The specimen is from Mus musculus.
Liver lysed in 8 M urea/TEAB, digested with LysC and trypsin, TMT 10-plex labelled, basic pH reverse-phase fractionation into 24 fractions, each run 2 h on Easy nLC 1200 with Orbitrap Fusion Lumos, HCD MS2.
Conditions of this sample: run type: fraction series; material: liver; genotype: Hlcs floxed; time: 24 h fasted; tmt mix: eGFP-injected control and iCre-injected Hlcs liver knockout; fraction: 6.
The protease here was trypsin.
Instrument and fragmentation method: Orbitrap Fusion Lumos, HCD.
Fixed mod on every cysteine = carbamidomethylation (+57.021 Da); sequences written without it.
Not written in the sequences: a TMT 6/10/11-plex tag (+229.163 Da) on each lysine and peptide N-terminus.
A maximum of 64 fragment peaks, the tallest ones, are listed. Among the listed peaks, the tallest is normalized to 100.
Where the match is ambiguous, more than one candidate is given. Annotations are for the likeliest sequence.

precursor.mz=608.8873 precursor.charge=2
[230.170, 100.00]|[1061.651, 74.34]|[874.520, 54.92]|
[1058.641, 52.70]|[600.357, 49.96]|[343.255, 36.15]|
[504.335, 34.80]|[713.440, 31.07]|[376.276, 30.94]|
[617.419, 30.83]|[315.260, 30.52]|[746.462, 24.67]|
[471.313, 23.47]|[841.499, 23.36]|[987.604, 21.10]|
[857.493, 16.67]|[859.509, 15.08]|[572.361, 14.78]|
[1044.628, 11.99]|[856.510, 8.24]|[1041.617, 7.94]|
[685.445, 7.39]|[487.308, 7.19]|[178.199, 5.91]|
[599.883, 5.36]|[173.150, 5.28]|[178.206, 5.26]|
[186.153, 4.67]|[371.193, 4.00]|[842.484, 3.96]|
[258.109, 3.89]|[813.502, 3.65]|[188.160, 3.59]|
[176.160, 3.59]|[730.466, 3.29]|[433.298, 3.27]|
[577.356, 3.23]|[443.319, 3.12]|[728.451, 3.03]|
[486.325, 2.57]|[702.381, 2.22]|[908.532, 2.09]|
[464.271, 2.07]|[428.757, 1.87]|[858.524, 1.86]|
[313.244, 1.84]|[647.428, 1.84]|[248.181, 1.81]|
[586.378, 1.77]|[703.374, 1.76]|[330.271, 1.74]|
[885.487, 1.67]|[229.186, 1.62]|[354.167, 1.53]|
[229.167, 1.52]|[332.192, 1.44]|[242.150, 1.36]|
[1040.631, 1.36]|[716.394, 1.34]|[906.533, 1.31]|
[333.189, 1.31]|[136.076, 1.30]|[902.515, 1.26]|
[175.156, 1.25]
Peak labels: 376.276 is y1 +K | 504.335 is y2 +Q | 617.419 is y3 +L | 746.462 is y4 +E | 471.313 is b3 +VAA | 600.357 is b4 +E | 713.440 is b5 +L | 841.499 is b6 +Q | 486.325 is y2-H2O | 487.308 is y2-NH3 | 728.451 is y4-H2O | 443.319 is a3 | 572.361 is a4 | 685.445 is a5 | 813.502 is a6 | 599.883 is prec-H2O^2 | 371.193 is internal ELQ | 230.170 is intact tag
Matches:
  VAAELQK [80%]
  something else [20%]
Observed mass: 1215.760 Da